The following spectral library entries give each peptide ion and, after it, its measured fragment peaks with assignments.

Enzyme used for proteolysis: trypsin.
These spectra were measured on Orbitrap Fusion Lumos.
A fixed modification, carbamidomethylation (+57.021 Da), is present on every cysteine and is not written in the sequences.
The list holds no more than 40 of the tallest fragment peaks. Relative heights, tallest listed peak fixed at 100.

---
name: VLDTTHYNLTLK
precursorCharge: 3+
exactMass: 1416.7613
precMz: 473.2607
peaks:
  129.102: 22  # y1-H2O
  130.086: 21  # y1-NH3
  147.112: 35  # y1
  185.165: 57  # a2
  189.087: 7
  213.160: 12  # b2
  229.118: 11  # internal LD
  239.114: 8  # internal TH
  260.197: 23  # y2
  361.245: 15  # y3
  427.194: 7
  455.189: 14  # internal DTTH
  528.260: 8
  540.278: 7
  568.273: 6
  588.371: 20  # y5
  601.250: 7
  611.294: 10
  618.253: 14
  629.306: 11
  731.342: 8
  732.299: 25
  751.435: 62  # y6
  817.385: 15
  845.379: 44
  870.479: 8  # y7-H2O
  888.496: 100  # y7
  928.416: 32
  946.421: 11
  958.463: 12
  971.527: 9  # y8-H2O
  989.538: 40  # y8
  1041.497: 23
  1059.509: 10
  1090.586: 32  # y9
  1169.577: 7
  1187.601: 15  # y10-H2O
  1205.614: 63  # y10
  1300.691: 8  # y11-H2O
  1318.700: 33  # y11
Probability correct: 99%

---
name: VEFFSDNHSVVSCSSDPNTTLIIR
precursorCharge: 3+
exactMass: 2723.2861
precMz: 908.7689
peaks:
  175.119: 9  # y1
  183.149: 6
  191.117: 6
  201.123: 13  # a2
  211.144: 5
  212.103: 5  # internal PN
  219.113: 8
  229.118: 19  # b2
  288.204: 4  # y2
  358.209: 5
  514.372: 4  # y4
  615.420: 8  # y5
  716.464: 8  # y6
  830.505: 11  # y7
  910.538: 7  # y8-NH3
  927.558: 100  # y8
  934.401: 4
  948.418: 4  # a8
  976.416: 4  # b8
  1035.449: 4  # a9
  1037.482: 4
  1042.586: 5  # y9
  1046.448: 4  # b19-H2O++
  1063.447: 9  # b9
  1129.618: 4  # y10
  1144.504: 6  # b10-H2O
  1162.517: 5  # b10
  1212.578: 4
  1213.533: 5
  1216.636: 10  # y11
  1262.583: 5
  1358.694: 4
  1359.668: 4  # y12-NH3
  1422.672: 5
  1423.685: 6
  1463.693: 5  # y13
  1464.717: 8
  1575.792: 6
  2044.876: 4
  2263.965: 5
Probability correct: 99%